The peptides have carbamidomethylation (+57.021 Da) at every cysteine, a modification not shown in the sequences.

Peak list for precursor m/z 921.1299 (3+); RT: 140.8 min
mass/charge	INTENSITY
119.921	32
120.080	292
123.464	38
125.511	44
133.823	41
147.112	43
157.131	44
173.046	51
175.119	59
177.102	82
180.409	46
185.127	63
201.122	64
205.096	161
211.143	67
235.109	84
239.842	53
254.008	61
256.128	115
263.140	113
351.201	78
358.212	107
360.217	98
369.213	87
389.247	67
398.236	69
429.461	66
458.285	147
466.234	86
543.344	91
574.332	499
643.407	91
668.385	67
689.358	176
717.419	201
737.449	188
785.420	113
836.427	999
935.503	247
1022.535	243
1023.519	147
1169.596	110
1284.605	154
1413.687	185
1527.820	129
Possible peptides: {"GFVPASLISTDFIEDFSVFDGQTIR": 0.90}
Formula: C127H189N29O40 | Monoisotopic mass: 2760.3647 Da | Error: +1.2 ppm | Intensity explained: 60% | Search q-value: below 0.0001 | Observed mass: 2760.368 Da | Order not shown by the fragments: G1-F2, V3-I13, G21-Q22, T23-I24
Matched peaks:
imm. F: 120.08
y1: 175.12
a2: 177.10
internal SL: 201.12
b2: 205.10
internal FS: 235.11
internal PAS: 256.13
internal PASL: 369.21
y3: 389.25
y5: 574.33
y6: 689.36
y7: 836.43
y8: 935.50
y9: 1022.54
y10: 1169.60
y11: 1284.61
y12: 1413.69

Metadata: Sampled organism(s): Staphylococcus aureus. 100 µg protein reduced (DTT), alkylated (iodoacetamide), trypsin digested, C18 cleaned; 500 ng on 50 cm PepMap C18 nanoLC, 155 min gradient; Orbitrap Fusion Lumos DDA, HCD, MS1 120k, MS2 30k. The protease here was trypsin. The peptides were measured on Orbitrap Fusion Lumos.